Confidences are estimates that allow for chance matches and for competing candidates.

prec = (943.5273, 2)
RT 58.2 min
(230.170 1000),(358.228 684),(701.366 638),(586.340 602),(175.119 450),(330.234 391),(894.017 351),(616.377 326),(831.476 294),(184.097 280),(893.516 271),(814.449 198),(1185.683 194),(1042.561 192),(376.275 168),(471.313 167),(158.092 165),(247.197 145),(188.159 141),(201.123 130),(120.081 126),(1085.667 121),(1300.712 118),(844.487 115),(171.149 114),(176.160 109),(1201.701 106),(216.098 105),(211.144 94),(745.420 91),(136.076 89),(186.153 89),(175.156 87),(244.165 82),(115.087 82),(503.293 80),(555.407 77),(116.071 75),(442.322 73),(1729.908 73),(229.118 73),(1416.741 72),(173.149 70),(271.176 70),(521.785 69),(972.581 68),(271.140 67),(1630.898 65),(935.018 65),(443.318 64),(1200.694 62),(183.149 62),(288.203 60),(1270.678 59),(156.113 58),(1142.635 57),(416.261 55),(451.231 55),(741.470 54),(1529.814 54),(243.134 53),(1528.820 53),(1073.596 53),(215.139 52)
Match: (tmt)-QLDDLK(succ)VELSQLR (prob. 90%)
Molecular formula: C79[13C]4H141N20[15N]O28 | Theoretical neutral mass: 1885.0359 Da | Precursor error: +2.2 ppm | Matched intensity: 63% | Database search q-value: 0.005 | From protein: Large ribosomal subunit protein uL29 (Rpl35, Q6ZWV7) | Location: 20-32 | Observed mass: 1885.040 Da | Order not fixed by the main ion series: none
Marked peaks: 175.119 = y1 +R | 288.203 = y2 +L | 416.261 = y3 +Q | 503.293 = y4 +S | 616.377 = y5 +L | 745.420 = y6 +E | 844.487 = y7 +V | 1185.683 = y9 +LK(succ) | 1300.712 = y10 +D | 1528.820 = y12 +LD | 358.228 = b1 +(tmt)-Q | 471.313 = b2 +L | 586.340 = b3 +D | 701.366 = b4 +D | 814.449 = b5 +L | 1042.561 = b6 +K(succ) | 521.785 = b6++ | 1270.678 = b8 +VE | 158.092 = y1-NH3 | 271.176 = y2-NH3 | 330.234 = a1 | 443.318 = a2 | 935.018 = prec-NH3++ | 201.123 = internal-LS | 215.139 = internal-EL-CO | 216.098 = internal-SQ | 229.118 = internal-LD | 243.134 = internal-EL | 230.170 = whole tag | 1529.814 = y12 isotope

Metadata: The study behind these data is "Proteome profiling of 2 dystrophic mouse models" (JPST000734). Sample organism: Mus musculus. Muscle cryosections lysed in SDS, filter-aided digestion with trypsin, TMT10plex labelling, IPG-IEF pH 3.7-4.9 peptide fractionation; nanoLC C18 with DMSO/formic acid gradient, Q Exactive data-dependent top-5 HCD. Experimental condition: strain: C57BL/6 background; material: tibialis anterior muscle; health: mixed: healthy and Duchenne muscular dystrophy models; time: 16 weeks of age; multiplexed genotypes: wild type, mdx, mdx52 (3 mice each); fraction: IEF fraction 10. The enzyme used for digestion was trypsin. The fragmentation method was HCD, and the measurements were made on Q Exactive.